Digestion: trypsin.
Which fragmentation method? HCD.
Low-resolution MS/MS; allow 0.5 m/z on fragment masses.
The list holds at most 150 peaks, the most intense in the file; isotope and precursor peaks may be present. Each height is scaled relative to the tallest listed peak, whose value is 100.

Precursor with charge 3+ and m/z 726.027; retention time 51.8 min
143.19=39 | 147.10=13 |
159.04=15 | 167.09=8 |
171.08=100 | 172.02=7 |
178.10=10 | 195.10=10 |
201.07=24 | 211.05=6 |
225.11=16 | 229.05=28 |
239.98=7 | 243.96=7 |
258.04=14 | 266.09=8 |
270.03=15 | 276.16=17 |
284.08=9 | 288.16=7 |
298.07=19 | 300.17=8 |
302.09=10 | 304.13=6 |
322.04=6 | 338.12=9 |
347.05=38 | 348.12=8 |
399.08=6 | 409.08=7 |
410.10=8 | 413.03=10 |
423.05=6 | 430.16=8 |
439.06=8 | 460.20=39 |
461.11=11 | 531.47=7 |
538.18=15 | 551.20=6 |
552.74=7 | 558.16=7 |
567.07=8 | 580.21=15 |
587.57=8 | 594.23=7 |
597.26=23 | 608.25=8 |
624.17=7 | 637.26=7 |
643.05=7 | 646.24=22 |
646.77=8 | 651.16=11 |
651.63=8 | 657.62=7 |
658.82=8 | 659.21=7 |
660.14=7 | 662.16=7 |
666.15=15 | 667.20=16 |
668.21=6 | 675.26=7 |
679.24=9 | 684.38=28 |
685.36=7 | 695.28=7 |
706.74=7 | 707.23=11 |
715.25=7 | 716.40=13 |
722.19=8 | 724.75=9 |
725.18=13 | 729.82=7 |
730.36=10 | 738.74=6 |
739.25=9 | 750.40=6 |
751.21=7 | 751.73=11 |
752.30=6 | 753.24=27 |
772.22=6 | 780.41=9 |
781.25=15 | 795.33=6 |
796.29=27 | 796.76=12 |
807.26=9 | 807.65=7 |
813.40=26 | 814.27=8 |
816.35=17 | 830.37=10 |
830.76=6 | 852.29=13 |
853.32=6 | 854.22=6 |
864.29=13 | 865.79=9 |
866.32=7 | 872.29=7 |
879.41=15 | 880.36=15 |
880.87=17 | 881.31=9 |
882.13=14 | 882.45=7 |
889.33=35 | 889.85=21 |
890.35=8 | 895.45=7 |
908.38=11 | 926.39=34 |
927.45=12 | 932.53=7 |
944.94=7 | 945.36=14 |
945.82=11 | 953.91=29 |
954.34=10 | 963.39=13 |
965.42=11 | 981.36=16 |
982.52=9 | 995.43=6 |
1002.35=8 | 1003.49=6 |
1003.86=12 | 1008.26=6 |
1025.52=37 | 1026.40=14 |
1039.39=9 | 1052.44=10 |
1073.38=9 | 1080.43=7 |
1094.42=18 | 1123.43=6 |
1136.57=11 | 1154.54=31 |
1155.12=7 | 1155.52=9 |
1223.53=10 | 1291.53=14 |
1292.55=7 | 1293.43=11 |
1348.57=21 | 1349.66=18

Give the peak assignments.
{"171.08": "b2", "460.20": "y4", "143.19": "a2", "347.05": "y3", "1025.52": "y9", "889.33": "y15^2+", "926.39": "y8", "1154.54": "y10", "953.91": "y16^2+", "684.38": "y6", "796.29": "y14^2+ or y7-NH3", "813.40": "y7", "597.26": "y5", "646.24": "y11^2+", "1348.57": "y12", "1349.66": "y12 isotope", "276.16": "y2", "270.03": "b3", "159.04": "Imm-W", "580.21": "y5-NH3", "1026.40": "y9 isotope", "1291.53": "y11", "258.04": "y2-H2O", "147.10": "y1", "927.45": "y8 isotope", "461.11": "y4 isotope", "908.38": "y8-H2O", "814.27": "y7 isotope", "685.36": "y6 isotope", "1292.55": "y11 isotope", "399.08": "b4", "795.33": "y7-H2O"}

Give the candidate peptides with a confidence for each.
VAVEWDQGHEVLESHLAEK (prob. 0.99)

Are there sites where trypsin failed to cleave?
No.